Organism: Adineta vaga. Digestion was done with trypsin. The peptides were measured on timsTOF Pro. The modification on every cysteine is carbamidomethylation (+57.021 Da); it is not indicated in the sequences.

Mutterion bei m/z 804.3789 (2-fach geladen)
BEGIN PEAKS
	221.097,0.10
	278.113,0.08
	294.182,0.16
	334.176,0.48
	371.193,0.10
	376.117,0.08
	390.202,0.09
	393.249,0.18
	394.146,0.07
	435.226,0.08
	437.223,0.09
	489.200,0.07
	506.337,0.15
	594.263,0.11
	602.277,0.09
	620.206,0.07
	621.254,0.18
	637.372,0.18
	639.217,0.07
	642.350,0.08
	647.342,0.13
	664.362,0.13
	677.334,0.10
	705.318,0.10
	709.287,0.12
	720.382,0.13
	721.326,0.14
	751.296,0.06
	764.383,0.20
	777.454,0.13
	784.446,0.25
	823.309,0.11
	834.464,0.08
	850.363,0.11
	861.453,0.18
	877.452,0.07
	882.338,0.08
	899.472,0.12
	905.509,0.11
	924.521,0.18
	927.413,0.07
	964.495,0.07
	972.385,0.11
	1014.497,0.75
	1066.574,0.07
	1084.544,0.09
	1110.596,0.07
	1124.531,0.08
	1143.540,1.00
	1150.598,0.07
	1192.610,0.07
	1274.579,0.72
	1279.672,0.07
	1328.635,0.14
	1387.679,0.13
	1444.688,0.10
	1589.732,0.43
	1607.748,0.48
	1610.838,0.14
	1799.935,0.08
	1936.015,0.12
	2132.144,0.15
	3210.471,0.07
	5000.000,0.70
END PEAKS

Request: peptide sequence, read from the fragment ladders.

From precursor m/z 804.3789 and charge 2+, the neutral mass comes to 1606.743 Da.

y fragments, read from the C-terminus, starting with one water and one proton (19.018):
y2 294.182: +275.164 = perhaps F + K (order unknown)
y3 393.249: +99.067 = V
y4 506.337: +113.088 = L/I
y5 637.372: +131.035 = M
y6 784.446: +147.074 = F
y7 899.472: +115.026 = D
y8 1014.497: +115.025 = D
y9 1143.540: +129.043 = E
y10 1274.579: +131.039 = M
y11 1387.679: +113.100 = L/I
y12 1444.688: +57.009 = G
Going from the last y ion to the whole peptide (MH+): 163.06 = Y

We read the b series from the N-terminus, starting from a proton (1.007):
b 334.176: +333.169 = a gap of unknown composition
b 594.263: +260.087 = perhaps E + M (order unknown)
b 709.287: +115.024 = D

Result: YGLMEDDFMLV(275.164 Da), incomplete where a mass is shown. Read L as L or I.

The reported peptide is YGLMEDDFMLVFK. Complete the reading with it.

The gap of 275.164 is FK, calculated 275.163.
Peptide mass: 1606.741 Da (calculated).

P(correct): 99%
What each peak is:
  294.182 y2
  334.176 b3
  376.117 internal MED
  393.249 y3
  489.200 internal LMED
  506.337 y4
  594.263 b5
  637.372 y5
  709.287 b6
  784.446 y6
  899.472 y7
  1014.497 y8
  1143.540 y9
  1274.579 y10
  1387.679 y11
  1444.688 y12
  1607.748 parent
Probable second peptide in the scan: MFDQCFLQELFK (2+), giving b3 394.146, y6 777.454, y7 924.521, y8 1084.544